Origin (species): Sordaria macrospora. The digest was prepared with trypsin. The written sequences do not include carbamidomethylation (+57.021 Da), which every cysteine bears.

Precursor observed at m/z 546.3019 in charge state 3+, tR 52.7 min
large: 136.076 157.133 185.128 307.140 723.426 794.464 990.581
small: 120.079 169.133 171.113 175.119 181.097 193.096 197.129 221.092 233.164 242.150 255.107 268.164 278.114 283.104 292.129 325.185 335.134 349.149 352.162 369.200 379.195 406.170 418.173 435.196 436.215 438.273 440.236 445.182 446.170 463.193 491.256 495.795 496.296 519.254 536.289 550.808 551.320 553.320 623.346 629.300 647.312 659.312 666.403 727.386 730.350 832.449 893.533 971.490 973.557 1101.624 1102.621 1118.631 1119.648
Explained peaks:
990.581: y10
157.133: a2
794.464: y8
136.076: immonium Y
723.426: y7
185.128: b2
440.236: y4
553.320: y5
369.200: y3
169.133: int. PV-CO
335.134: int. GGGY
893.533: y9
175.119: y1
292.129: int. YQ
193.096: int. GY-CO
647.312: b7
666.403: y6
1118.631: y11
197.129: int. PV
242.150: b3
973.557: y10-NH3
221.092: int. GY
629.300: b7-H2O
406.170: int. GGYQ
268.164: int. PVA
171.113: int. LG
349.149: int. GYQ
495.795: y10^2+
278.114: int. GGY
536.289: y5-NH3
1101.624: y11-NH3
325.185: int. QPV
971.490: b11
438.273: int. PVAGL
519.254: b6
First choice: ALGGGYQPVAGLLAGHR
Probability: 99%
Formula: C73H117N23O20
Error: -0.4 ppm
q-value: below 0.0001
Organism: Sordaria macrospora
Neutral mass: 1635.884 Da